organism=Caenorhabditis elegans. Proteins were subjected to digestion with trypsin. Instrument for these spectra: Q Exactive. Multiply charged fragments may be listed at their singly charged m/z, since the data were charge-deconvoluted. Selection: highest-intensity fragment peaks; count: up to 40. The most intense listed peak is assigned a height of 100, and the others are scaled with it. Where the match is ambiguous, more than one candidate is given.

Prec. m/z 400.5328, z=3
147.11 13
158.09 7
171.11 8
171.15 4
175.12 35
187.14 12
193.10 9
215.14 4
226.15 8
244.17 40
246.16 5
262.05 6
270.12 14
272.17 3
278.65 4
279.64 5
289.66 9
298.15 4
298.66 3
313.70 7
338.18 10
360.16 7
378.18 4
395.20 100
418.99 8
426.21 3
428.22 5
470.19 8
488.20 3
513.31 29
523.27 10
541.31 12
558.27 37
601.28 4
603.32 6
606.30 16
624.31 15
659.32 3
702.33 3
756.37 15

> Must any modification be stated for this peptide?
None.

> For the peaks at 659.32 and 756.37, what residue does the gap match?
Spacing 97.05 -> proline (P), residue mass 97.05.

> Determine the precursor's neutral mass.
1198.577 Da, i.e. (m/z − 1.00728) × 3.

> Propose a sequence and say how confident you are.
{"EWKPTYGYR": "confident"}

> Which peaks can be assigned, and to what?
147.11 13 unknown
158.09 7 y1-NH3
171.11 8 unknown
171.15 4 unknown
175.12 35 y1
187.14 12 unknown
193.10 9 unknown
215.14 4 unknown
226.15 8 int(KP)
244.17 40 unknown
246.16 5 unknown
262.05 6 unknown
270.12 14 unknown
272.17 3 unknown
278.65 4 unknown
279.64 5 y4++
289.66 9 unknown
298.15 4 unknown
298.66 3 unknown
313.70 7 unknown
338.18 10 y2
360.16 7 unknown
378.18 4 y3-NH3
395.20 100 y3
418.99 8 unknown
426.21 3 unknown
428.22 5 unknown
470.19 8 unknown
488.20 3 unknown
513.31 29 unknown
523.27 10 b4-H2O
541.31 12 unknown
558.27 37 y4
601.28 4 unknown
603.32 6 unknown
606.30 16 unknown
624.31 15 b5-H2O
659.32 3 y5
702.33 3 unknown
756.37 15 y6